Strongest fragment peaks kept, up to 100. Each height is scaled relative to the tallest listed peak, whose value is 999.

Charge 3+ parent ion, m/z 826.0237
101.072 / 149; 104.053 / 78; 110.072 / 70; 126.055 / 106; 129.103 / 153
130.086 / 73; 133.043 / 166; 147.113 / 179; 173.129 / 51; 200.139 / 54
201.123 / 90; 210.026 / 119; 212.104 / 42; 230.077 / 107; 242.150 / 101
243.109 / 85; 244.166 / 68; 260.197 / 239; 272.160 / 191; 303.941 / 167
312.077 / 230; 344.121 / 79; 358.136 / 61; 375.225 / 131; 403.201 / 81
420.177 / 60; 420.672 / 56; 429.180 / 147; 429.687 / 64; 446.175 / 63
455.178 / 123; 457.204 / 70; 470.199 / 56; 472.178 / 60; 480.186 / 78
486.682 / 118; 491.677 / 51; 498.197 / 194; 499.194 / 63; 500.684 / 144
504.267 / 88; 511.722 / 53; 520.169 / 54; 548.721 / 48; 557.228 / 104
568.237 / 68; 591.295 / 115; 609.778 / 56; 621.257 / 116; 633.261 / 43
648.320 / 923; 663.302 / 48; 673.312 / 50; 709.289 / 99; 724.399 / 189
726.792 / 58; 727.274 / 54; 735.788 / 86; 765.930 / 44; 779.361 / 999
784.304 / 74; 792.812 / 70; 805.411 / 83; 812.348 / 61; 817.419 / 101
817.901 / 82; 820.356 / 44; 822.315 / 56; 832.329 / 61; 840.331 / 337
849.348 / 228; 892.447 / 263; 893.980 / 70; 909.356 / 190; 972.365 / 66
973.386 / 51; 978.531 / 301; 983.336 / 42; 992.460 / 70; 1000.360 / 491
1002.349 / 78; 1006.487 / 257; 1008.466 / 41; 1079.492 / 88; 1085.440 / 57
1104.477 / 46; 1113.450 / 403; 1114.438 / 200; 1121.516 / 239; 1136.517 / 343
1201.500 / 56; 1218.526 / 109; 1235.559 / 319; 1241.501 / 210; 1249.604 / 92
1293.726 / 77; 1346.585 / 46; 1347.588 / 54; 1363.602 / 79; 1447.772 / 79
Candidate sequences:
- DGTSHPNMC[Carbamidomethyl]LQNDNLMGSEDLK	near certain, 99%
Modified residues: carbamidomethylation on C9
Elemental formula: C98H158N30O39S3
Calculated mass: 2475.0465 Da
Error: +1.1 ppm
Share of listed intensity explained: 66%
Bonds covered: 16 of 21
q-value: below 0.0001
Organism: Mus musculus
Observed mass: 2475.049 Da
Residues the ladder does not order: D1-H5, P6-N7
Ion assignments:
101.072 → imm(Q)
104.053 → imm(M)
110.072 → imm(H)
129.103 → y1-H2O
130.086 → y1-NH3
133.043 → imm(C(cam))
147.113 → y1
212.104 → int(PN)
230.077 → int(ND)
242.150 → int(LQ)
243.109 → int(QN)
260.197 → y2
344.121 → int(NDN)
358.136 → int(QND)
375.225 → y3
420.672 → b8++
457.204 → int(NDNL)
470.199 → a5
472.178 → int(QNDN)
480.186 → b5-H2O
491.677 → b9-H2O++
498.197 → b5
500.684 → b9++
504.267 → y4
548.721 → b10-NH3++
557.228 → b10++
591.295 → y5
609.778 → y11-NH3++
621.257 → b11++
648.320 → y6
673.312 → y12-H2O++
709.289 → b7
726.792 → b13-H2O++
727.274 → b13-NH3++
735.788 → b13++
779.361 → y7
784.304 → b14-NH3++
792.812 → b14++
820.356 → precursor-NH3+++
822.315 → b8-H2O
840.331 → b8
849.348 → b15++
892.447 → y8
972.365 → a9
983.336 → b9-NH3
1000.360 → b9
1006.487 → y9
1104.477 → y10-NH3
1113.450 → b10
1121.516 → y10
1218.526 → y11-NH3
1235.559 → y11
1241.501 → b11
1346.585 → y12-NH3
1347.588 → y12-NH3 13C
1363.602 → y12
Likely also present: SLAMLGSSEDNTALSR, 2+, precursor 826.40. Ions: b2 201.123, b3 272.160, b4 403.201, y9 992.460, y10 1079.492, y11 1136.517, y12 1249.604

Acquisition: This one is from Mus musculus. The sample: genotype: wild type; health: healthy. The digestion used trypsin. Mass spectrometer: Q Exactive HF-X. Fragmentation method: HCD.